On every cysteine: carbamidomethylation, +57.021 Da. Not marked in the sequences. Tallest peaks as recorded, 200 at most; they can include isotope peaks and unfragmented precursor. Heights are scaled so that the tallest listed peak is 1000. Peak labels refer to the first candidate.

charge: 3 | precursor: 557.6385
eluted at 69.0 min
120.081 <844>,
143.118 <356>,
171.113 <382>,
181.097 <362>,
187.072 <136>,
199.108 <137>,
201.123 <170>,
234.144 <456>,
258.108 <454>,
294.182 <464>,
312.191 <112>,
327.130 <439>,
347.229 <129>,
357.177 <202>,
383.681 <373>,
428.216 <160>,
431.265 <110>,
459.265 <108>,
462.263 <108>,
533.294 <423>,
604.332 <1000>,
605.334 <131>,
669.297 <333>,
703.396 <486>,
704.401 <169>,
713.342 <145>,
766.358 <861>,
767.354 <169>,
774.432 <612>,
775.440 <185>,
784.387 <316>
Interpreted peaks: 234.144: y2 +SK; 347.229: y3 +I; 462.263: y4 +D; 533.294: y5 +A; 604.332: y6 +A; 703.396: y7 +V; 774.432: y8 +A; 171.113: b2 +VA; 357.177: b4 +GE; 713.342: b8; 784.387: b9 +A; 143.118: a2; 187.072: GE internal; 201.123: IS internal; 258.108: AGE internal; 605.334: y6 M+1; 704.401: y7 M+1; 775.440: y8 M+1
Sequence: VAGEIGDAALAVAADISK (secure, 99%)
PTMs: none | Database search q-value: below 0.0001 | Protein match: Oxidoreductase, short-chain dehydrogenase/reductase family (BruAb2_0953, Q576U9) | Protein's organism: Brucella abortus | Neutral mass: 1669.894 Da | Order not fixed by the main ion series: V1-A2, G3-E4, I5-A8, S17-K18

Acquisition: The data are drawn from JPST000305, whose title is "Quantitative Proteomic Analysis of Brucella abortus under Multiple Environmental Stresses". The sample derives from Brucella abortus. The enzyme used for digestion was trypsin. Mass spectrometer: Q Exactive.